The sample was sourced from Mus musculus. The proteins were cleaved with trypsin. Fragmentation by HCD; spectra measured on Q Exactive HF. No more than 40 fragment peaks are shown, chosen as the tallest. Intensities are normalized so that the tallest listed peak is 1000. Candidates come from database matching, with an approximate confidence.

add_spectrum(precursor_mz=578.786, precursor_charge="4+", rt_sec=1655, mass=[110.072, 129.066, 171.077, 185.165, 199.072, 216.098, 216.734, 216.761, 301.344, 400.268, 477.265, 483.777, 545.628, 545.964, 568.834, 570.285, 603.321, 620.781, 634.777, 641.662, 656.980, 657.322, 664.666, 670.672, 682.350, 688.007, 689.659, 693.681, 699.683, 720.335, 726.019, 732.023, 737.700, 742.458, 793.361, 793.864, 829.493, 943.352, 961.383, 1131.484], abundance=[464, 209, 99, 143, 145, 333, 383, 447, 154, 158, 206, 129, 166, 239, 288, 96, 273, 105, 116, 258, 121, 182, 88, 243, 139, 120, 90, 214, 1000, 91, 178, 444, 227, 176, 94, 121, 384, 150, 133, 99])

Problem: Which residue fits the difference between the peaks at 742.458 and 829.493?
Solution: The distance between the peaks is 87.035, which fits the residue mass of serine (S), 87.032.

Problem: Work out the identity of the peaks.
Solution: 400.268 y3, 742.458 y6, 829.493 y7, 483.777 y8²⁺, 568.834 y10²⁺, 603.321 y16³⁺, 641.662 y17³⁺, 670.672 y18³⁺, 699.683 y19³⁺, 737.700 y20³⁺, 216.098 b2, 199.072 b2-NH3, 110.072 imm H

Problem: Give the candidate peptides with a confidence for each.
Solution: TNSSDSERSPDLGHSTQIPRK (0.99)

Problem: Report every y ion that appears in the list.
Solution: y3, y6, y7, y8, y10, y16, y17, y18, y19 and y20.

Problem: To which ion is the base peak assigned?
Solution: What appears at m/z 699.683 is y19³⁺, namely the last 19 residues (SSDSERSPDLGHSTQIPRK), charge 3+.